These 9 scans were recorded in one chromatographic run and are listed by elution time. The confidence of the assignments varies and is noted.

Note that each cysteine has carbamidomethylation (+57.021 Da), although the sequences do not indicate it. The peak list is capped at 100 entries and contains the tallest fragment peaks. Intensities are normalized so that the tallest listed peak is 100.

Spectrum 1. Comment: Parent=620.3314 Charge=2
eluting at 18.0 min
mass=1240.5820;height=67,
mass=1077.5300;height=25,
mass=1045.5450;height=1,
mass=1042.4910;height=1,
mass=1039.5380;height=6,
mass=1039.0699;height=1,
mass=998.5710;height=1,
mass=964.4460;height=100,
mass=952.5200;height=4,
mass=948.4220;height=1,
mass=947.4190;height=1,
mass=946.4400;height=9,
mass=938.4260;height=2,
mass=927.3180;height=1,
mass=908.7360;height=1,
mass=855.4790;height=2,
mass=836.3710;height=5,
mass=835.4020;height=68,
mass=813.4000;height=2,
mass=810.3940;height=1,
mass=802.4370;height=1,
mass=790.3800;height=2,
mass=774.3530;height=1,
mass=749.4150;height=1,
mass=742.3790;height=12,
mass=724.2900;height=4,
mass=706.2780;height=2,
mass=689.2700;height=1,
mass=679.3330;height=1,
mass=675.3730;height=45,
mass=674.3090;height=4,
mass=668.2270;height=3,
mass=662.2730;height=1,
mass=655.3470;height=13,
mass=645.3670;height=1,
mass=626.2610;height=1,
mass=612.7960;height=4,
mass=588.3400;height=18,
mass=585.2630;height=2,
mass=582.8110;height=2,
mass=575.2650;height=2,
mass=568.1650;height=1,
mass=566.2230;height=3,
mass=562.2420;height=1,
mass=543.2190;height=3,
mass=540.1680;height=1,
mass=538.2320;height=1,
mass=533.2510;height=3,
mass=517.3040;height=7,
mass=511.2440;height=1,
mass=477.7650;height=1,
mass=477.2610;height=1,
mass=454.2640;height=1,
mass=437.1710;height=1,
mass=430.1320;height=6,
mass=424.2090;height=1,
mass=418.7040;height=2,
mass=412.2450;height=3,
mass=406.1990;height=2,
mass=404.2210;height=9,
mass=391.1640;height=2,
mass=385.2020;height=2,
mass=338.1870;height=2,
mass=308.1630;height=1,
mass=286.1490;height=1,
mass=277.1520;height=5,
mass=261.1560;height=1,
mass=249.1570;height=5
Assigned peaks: 655.3470 (y6+); 742.3790 (y7+); 855.4790 (y8+); 952.5200 (y9+); 1039.5380 (y10+); 385.2020 (b4+)
Candidates:
#1 SISPLSPAQPSR 50%

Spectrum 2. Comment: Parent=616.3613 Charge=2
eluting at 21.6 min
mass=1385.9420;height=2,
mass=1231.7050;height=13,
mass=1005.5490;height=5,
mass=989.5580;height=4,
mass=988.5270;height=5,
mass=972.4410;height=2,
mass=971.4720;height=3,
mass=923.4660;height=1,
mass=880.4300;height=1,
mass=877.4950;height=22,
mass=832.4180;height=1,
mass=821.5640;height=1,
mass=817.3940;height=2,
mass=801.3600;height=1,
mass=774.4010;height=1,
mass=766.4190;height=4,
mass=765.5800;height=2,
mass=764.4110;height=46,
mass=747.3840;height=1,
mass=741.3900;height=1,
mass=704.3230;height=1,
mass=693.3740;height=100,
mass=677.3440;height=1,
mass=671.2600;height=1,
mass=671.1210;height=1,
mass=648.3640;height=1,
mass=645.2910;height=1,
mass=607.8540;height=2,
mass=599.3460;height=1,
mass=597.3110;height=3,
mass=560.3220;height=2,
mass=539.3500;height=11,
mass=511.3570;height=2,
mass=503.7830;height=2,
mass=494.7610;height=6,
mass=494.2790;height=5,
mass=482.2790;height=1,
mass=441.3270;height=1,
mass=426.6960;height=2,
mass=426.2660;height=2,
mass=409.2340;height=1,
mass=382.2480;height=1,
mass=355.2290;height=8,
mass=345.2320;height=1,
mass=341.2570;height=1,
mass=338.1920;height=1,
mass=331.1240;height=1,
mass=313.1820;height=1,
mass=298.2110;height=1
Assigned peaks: 482.2790 (y4+); 693.3740 (y7+); 764.4110 (y8+); 877.4950 (y9+); 1005.5490 (y10+); 355.2290 (b3+); 539.3500 (b5+); 747.3840 (y8-NH3+); 988.5270 (y10-NH3+); 494.7610 (y10-NH3++); 511.3570 (a5+); 607.8540 (p-NH3++); 313.1820 (QLA internal); 426.2660 (LQLA internal)
Candidates:
#1 LLQLAPGGHLGR 90%
Error: -9.4 ppm
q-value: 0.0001

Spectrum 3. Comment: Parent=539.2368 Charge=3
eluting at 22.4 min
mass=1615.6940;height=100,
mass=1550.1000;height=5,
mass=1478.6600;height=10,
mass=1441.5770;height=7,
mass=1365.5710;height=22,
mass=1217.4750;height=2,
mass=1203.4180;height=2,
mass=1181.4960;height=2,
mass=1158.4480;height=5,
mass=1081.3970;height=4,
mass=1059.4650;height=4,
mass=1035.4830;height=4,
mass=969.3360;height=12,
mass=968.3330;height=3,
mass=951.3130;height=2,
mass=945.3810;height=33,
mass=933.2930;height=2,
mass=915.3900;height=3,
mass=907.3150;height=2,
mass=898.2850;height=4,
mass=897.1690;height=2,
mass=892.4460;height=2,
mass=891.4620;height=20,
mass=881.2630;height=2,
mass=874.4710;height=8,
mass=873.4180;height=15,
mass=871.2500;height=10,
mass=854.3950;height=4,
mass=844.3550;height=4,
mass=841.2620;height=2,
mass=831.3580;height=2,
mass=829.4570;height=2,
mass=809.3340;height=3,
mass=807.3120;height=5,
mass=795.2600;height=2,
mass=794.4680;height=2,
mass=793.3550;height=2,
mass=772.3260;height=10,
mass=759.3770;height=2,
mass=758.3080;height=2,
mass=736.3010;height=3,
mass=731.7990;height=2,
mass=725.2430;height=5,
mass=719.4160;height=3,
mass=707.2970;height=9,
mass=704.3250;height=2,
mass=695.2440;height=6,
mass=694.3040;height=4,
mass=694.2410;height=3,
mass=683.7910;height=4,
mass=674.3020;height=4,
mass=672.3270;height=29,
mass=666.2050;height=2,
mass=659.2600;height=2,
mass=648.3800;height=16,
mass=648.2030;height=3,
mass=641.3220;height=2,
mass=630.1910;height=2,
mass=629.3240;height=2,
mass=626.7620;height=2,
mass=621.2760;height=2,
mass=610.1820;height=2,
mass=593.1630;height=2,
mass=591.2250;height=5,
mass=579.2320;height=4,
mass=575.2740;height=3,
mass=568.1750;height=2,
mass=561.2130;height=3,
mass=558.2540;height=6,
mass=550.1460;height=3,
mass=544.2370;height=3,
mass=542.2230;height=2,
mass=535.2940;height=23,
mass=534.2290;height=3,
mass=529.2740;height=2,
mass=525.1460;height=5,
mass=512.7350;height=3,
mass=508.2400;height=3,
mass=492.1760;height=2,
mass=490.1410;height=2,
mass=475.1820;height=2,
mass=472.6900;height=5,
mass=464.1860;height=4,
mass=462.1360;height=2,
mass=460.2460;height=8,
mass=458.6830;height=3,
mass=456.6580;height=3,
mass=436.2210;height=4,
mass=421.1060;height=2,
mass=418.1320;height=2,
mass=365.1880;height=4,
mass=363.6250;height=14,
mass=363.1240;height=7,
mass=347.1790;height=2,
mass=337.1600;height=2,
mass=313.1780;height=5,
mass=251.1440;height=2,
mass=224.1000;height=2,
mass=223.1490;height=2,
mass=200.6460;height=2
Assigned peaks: 460.2460 (y4+); 575.2740 (y5+); 672.3270 (y6+); 968.3330 (y9+); 1081.3970 (y10+); 1365.5710 (y13+); 1478.6600 (y14+); 251.1440 (b2+); 365.1880 (b3+); 436.2210 (b4+); 535.2940 (b5+); 648.3800 (b6+); 719.4160 (b7+); 472.6900 (b9++); 1441.5770 (b14+); 558.2540 (y5-NH3+); 951.3130 (y9-NH3+); 347.1790 (b3-H2O+); 464.1860 (b9-NH3++); 626.7620 (b12-NH3++); 1615.6940 (p+)
Candidates:
#1 HINAVLAGDPDIGDR and an iron(III) ion in place of three protons (+52.911 Da), position not fixed by the fragments 90%

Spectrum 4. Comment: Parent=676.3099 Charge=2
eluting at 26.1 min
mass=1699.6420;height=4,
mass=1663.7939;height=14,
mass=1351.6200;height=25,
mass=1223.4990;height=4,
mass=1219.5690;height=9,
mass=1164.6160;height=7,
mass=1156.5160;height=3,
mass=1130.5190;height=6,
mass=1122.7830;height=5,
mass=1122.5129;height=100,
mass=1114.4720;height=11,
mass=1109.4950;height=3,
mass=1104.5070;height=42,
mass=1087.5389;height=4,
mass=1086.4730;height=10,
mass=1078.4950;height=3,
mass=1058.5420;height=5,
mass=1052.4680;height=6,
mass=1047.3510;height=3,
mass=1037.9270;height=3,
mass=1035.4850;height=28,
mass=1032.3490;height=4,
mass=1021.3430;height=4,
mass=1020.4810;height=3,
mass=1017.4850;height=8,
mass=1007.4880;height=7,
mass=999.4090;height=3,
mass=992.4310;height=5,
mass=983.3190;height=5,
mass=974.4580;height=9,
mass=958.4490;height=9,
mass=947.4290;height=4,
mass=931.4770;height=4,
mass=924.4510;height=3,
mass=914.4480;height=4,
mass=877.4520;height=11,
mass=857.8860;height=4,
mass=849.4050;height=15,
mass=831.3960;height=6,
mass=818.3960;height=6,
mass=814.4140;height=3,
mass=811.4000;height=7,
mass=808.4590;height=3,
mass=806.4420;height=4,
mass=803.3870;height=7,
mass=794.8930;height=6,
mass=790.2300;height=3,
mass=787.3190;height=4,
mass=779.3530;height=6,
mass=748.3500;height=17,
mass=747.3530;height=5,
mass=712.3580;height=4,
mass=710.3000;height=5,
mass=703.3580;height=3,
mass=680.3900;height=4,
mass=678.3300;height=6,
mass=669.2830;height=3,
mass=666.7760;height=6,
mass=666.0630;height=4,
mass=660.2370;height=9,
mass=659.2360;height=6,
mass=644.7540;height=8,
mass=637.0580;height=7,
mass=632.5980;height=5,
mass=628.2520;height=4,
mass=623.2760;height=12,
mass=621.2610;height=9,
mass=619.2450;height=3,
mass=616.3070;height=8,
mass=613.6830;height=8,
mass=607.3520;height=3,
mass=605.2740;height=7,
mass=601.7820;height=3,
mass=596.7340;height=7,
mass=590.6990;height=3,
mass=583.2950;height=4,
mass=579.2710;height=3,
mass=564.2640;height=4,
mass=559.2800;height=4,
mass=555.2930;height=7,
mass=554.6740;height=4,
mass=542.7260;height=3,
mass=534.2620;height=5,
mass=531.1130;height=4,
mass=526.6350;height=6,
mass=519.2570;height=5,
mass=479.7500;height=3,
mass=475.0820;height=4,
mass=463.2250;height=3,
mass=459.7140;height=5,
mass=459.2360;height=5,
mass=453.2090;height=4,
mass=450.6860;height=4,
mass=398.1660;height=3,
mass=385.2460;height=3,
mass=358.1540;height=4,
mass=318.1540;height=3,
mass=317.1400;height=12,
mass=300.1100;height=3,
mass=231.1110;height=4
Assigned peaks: 317.1400 (y3+); 534.2620 (b5+); 748.3500 (b7+); 849.4050 (b8+); 1035.4850 (b9+); 1122.5129 (b10+); 1219.5690 (b11+); 831.3960 (b8-H2O+); 1017.4850 (b9-H2O+); 1104.5070 (b10-H2O+); 1007.4880 (a9+); 1351.6200 (p+); 453.2090 (HDVT internal); 463.2250 (PIHD internal)
Candidates:
#1 EGPIHDVTWSPN 98%
Error: -11.2 ppm
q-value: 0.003

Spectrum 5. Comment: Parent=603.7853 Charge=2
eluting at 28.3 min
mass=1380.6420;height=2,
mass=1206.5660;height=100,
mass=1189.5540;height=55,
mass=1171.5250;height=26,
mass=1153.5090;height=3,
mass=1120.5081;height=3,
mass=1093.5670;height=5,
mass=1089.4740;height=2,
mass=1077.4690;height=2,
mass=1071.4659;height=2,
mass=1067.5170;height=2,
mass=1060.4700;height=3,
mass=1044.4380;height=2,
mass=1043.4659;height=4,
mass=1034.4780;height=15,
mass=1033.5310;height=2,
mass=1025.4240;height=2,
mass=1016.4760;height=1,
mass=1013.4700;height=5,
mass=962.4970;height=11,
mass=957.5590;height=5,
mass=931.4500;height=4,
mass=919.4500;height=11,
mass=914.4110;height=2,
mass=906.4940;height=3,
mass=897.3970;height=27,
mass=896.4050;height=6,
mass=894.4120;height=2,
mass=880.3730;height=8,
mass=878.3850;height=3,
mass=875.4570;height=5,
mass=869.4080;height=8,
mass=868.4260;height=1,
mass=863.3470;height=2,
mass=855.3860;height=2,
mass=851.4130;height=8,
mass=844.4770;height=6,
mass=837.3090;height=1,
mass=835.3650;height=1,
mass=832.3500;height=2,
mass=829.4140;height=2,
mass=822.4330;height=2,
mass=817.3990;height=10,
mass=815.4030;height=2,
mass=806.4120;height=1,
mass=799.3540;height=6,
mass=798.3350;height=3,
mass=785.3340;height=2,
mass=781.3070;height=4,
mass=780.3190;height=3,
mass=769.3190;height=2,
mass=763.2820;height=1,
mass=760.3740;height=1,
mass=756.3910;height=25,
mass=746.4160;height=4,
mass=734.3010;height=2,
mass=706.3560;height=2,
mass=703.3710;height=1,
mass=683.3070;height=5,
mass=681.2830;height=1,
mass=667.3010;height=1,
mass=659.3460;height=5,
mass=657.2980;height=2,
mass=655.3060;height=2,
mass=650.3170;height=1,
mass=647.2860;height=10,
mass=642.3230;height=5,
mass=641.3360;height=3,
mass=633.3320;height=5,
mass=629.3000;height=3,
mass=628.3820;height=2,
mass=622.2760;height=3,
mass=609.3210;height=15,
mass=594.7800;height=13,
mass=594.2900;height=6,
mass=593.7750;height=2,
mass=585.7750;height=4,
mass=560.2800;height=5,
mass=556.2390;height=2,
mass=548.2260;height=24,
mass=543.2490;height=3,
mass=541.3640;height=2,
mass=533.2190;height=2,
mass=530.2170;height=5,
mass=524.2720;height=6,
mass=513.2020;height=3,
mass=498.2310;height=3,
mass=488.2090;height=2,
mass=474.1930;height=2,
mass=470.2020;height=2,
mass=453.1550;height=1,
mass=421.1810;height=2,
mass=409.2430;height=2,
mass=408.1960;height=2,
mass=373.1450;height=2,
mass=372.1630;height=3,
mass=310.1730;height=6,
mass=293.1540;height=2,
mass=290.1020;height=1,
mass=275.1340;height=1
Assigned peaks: 310.1730 (y2+); 409.2430 (y3+); 548.2260 (y4+); 647.2860 (y5+); 760.3740 (y6+); 817.3990 (y7+); 931.4500 (y8+); 560.2800 (b5+); 659.3460 (b6+); 798.3350 (b7+); 897.3970 (b8+); 1060.4700 (b9+); 293.1540 (y2-NH3+); 530.2170 (y4-H2O+); 914.4110 (y8-NH3+); 372.1630 (b3-H2O+); 373.1450 (b3-NH3+); 543.2490 (b5-NH3+); 641.3360 (b6-H2O+); 642.3230 (b6-NH3+); 780.3190 (b7-H2O+); 781.3070 (b7-NH3+); 880.3730 (b8-NH3+); 869.4080 (a8+); 594.7800 (p-H2O++); 1206.5660 (p+)
Candidates:
#1 QFNGLVDVYK, carrying an aluminium ion in place of three protons (+23.958 Da) at an undetermined site 90%

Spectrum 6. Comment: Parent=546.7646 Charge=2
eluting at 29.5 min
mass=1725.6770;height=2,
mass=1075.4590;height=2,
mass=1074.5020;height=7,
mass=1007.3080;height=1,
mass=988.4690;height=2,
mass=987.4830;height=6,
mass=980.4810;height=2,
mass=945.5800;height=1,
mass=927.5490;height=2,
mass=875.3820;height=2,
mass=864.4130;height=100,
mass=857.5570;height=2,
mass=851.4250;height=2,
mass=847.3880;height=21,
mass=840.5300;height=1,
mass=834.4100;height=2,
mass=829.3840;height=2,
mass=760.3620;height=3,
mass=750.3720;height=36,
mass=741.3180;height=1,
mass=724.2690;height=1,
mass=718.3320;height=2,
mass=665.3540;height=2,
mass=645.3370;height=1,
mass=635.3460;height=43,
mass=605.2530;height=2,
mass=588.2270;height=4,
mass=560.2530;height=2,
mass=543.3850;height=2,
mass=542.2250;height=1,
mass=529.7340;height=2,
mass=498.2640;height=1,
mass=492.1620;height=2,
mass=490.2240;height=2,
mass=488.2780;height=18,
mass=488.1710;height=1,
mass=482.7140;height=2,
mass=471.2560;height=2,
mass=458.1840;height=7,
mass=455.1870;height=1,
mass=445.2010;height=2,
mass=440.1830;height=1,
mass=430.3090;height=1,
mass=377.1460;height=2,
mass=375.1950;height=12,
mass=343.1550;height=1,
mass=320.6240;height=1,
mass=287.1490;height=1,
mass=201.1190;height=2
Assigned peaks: 375.1950 (y3+); 488.2780 (y4+); 635.3460 (y5+); 750.3720 (y6+); 864.4130 (y7+); 343.1550 (b3+); 458.1840 (b4+); 605.2530 (b5+); 718.3320 (b6+); 471.2560 (y4-NH3+); 847.3880 (y7-NH3+); 588.2270 (b5-NH3+); 201.1190 (a2+); 490.2240 (INDF internal)
Candidates:
#1 DINDFIAER 99%
Error: -9.2 ppm
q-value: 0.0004

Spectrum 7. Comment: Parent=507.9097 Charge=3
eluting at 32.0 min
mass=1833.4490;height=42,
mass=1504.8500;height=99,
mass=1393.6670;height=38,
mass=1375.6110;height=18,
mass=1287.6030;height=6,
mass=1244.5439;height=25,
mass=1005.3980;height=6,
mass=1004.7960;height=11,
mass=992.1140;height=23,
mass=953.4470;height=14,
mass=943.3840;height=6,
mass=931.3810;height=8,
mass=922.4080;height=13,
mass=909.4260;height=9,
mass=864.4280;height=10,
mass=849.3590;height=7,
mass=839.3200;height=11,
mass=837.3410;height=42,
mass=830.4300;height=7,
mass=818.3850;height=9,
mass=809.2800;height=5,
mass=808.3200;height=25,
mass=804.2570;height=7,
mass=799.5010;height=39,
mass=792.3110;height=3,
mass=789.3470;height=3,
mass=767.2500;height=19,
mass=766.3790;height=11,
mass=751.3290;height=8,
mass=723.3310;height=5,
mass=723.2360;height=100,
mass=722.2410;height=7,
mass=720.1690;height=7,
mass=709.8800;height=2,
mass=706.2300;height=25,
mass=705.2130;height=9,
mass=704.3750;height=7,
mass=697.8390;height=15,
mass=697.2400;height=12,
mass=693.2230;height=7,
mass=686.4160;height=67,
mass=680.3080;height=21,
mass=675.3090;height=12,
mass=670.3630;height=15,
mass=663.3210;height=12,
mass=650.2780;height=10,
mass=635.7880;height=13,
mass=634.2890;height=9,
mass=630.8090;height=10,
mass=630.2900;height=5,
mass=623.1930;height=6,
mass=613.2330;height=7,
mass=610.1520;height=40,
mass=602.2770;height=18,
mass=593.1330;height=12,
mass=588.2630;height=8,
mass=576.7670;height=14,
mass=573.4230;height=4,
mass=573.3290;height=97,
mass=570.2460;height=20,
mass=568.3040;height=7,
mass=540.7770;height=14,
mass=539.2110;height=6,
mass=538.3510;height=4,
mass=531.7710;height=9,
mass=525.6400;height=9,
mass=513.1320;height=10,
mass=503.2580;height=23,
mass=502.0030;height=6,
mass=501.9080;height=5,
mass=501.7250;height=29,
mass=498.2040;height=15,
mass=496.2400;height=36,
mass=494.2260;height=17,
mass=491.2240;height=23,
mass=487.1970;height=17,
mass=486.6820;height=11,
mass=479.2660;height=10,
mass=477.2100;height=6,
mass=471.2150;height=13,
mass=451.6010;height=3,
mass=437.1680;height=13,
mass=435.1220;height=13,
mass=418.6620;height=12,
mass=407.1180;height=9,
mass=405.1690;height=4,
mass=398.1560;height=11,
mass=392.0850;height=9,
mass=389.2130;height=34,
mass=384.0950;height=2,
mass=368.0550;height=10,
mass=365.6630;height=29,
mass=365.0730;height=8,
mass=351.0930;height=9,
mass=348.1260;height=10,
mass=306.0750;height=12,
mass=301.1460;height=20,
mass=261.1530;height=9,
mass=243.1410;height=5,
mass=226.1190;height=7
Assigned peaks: 261.1530 (y2+); 389.2130 (y4+); 573.3290 (y6+); 686.4160 (y7+); 799.5010 (y8+); 1393.6670 (y13+); 610.1520 (b5+); 723.2360 (b6+); 1375.6110 (b13+); 301.1460 (y3-NH3+); 243.1410 (y5-NH3++); 705.2130 (b6-H2O+); 931.3810 (b8-H2O+); 1244.5439 (b12-NH3+); 501.9080 (p-H2O+++)
Candidates:
#1 QANENIIIALAGNK + an iron(III) ion in place of three protons (+52.911 Da) (site open) 90%

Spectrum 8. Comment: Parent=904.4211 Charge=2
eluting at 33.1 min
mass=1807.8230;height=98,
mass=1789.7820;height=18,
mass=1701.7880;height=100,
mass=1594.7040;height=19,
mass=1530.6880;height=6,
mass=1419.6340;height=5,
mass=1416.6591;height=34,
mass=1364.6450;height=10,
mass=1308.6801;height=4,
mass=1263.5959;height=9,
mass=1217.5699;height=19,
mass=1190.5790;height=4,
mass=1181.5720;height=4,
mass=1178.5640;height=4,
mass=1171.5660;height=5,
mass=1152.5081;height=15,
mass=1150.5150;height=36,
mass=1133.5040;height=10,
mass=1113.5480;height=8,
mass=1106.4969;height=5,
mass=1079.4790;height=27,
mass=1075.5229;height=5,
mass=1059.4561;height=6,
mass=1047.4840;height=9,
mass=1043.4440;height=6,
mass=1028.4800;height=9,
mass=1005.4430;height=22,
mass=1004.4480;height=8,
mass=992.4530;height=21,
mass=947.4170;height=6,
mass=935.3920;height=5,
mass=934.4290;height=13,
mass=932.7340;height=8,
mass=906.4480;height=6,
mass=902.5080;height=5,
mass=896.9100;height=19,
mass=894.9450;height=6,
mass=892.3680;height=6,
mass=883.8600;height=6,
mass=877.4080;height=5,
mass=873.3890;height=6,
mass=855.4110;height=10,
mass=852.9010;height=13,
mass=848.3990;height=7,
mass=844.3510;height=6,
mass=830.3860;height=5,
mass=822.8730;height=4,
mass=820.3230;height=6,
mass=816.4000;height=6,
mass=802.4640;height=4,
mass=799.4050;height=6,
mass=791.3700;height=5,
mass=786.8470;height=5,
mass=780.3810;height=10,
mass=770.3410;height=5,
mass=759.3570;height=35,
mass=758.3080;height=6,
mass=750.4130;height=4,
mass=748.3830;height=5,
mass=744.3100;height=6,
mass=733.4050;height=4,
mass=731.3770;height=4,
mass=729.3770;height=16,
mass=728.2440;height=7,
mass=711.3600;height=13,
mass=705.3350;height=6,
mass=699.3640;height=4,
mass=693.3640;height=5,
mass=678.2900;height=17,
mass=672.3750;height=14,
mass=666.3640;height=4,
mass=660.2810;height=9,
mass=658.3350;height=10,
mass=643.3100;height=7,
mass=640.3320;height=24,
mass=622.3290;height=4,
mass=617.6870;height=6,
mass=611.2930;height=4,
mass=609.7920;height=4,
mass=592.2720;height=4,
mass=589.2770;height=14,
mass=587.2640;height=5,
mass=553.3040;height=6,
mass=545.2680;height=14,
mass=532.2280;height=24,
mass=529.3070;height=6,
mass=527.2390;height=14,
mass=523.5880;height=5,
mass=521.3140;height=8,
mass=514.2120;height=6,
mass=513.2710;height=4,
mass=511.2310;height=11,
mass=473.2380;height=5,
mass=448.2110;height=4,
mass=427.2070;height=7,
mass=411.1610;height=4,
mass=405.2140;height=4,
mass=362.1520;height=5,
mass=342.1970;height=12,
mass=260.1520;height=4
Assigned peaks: 678.2900 (y6+); 791.3700 (y7+); 848.3990 (y8+); 992.4530 (y10+); 1079.4790 (y11+); 1150.5150 (y12+); 1263.5959 (y13+); 1364.6450 (y14+); 658.3350 (b6+); 729.3770 (b7+); 816.4000 (b8+); 1217.5699 (b13+); 1419.6340 (b15+); 660.2810 (y6-H2O+); 830.3860 (y8-H2O+); 1133.5040 (y12-NH3+); 527.2390 (b5-H2O+); 640.3320 (b6-H2O+); 711.3600 (b7-H2O+); 855.4110 (b9-H2O+); 1113.5480 (b12-NH3+); 1530.6880 (b16-H2O+)
Candidates:
#1 DQSITIASGSGLSDSEIQ 99%
Error: -11.4 ppm
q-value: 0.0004

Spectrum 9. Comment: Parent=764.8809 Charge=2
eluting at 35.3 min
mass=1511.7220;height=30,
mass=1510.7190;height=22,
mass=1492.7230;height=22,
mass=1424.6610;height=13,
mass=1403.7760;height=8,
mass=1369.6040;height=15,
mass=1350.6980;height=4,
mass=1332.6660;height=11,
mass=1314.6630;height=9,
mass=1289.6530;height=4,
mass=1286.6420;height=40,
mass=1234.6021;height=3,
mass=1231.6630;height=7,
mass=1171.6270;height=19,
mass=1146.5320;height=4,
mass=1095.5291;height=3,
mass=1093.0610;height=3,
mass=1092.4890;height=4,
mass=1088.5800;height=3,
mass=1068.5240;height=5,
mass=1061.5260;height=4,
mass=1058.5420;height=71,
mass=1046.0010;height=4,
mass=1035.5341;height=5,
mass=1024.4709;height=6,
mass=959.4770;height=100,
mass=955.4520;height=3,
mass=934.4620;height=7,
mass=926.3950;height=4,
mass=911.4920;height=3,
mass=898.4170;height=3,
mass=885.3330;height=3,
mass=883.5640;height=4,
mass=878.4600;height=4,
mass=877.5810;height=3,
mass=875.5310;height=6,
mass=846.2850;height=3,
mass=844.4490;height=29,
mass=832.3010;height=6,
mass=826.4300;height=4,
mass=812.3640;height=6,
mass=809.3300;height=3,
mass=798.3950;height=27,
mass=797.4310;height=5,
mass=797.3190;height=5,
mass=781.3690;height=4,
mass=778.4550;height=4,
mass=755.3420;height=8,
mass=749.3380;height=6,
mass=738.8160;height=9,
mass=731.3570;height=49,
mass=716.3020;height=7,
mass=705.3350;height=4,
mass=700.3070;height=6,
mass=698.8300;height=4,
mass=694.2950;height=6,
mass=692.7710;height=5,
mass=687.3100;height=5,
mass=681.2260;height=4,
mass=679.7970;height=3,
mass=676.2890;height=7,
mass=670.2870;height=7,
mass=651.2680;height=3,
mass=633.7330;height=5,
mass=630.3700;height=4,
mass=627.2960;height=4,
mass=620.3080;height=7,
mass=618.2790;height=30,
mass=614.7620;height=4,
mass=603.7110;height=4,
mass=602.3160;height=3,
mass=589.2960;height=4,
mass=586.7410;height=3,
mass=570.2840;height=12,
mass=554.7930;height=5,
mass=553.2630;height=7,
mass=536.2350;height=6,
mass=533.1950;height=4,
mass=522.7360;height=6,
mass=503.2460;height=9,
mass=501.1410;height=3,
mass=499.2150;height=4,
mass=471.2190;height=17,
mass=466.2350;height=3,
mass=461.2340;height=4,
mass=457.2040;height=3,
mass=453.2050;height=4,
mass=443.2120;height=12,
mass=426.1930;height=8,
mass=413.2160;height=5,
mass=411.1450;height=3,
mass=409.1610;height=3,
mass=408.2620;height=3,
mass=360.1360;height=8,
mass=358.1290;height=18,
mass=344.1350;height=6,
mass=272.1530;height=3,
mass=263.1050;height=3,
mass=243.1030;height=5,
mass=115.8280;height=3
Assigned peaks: 503.2460 (y4+); 618.2790 (y5+); 731.3570 (y6+); 844.4490 (y7+); 959.4770 (y8+); 1058.5420 (y9+); 1171.6270 (y10+); 1286.6420 (y11+); 243.1030 (b2+); 358.1290 (b3+); 471.2190 (b4+); 570.2840 (b5+); 798.3950 (b7+); 911.4920 (b8+); 826.4300 (y7-H2O+); 453.2050 (b4-H2O+); 553.2630 (b5-NH3+); 781.3690 (b7-NH3+); 443.2120 (DIVD internal)
Candidates:
#1 NQDIVDIIDDVNR 99%
Error: -3.7 ppm
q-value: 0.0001

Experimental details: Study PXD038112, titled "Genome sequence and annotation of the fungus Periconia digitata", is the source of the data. Sample source (organism): Periconia digitata. Recorded for this sample: strain: Y3 (CNCM I-4278); material: mycelium. Enzymatic digestion was performed using trypsin. These spectra were measured on timsTOF Pro.